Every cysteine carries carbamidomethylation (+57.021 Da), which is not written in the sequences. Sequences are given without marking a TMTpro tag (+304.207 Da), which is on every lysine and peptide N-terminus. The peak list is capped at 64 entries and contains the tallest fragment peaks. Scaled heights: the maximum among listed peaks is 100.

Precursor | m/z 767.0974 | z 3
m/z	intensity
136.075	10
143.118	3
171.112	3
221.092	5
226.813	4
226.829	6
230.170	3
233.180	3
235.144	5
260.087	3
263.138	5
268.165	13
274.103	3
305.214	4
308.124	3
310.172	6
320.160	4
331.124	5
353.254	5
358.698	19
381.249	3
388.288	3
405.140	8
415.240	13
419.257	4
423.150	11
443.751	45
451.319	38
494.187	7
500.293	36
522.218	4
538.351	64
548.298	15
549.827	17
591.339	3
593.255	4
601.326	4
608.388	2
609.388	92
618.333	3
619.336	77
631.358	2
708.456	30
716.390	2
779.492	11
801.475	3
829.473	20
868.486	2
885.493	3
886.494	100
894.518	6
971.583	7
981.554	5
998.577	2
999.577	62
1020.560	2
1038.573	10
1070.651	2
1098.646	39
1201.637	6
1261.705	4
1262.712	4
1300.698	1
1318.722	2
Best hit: NEAPLGIVYGSDAVASK (99%)
Mods: only the fixed ones
Molecular formula: C90[13C]14H169N21[15N]4O32
Precursor error: -0.6 ppm
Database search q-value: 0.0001
Observed mass: 2298.270 Da
Residues the ladder does not order: none
Annotation: y(1) +K at 451.319; y(2) +S at 538.351; y(3) +A at 609.388; y(4) +V at 708.456; y(5) +A at 779.492; y(6) +D at 894.518; y(7) +S at 981.554; y(8) +G at 1038.573; y(9) +Y at 1201.637; y(9)(2+) at 601.326; y(10) +V at 1300.698; b(1) +N at 419.257; b(2) +E at 548.298; b(3) +A at 619.336; b(4) +P at 716.390; b(5) +L at 829.473; b(6) +G at 886.494; b(7) +I at 999.577; b(8) +V at 1098.646; b(9) +Y at 1261.705; b(10) +G at 1318.722; y(5)-18(2+) at 381.249; y(8)-18 at 1020.560; b(6)-18 at 868.486; a(3) at 591.339; a(5) at 801.475; a(7) at 971.583; a(8) at 1070.651; LG-28 internal at 143.118; LG internal at 171.112; YG internal at 221.092; VY-28 internal at 235.144; GSD internal at 260.087; VY internal at 263.138; PLG internal at 268.165; SDA internal at 274.103; YGS internal at 308.124; VYG internal at 320.160; GSDA internal at 331.124; YGSD internal at 423.150; immonium Y at 136.075; tag ion at 305.214; b(9) 13C at 1262.712

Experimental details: Protease for the digest: trypsin. Measured on Orbitrap Fusion Lumos.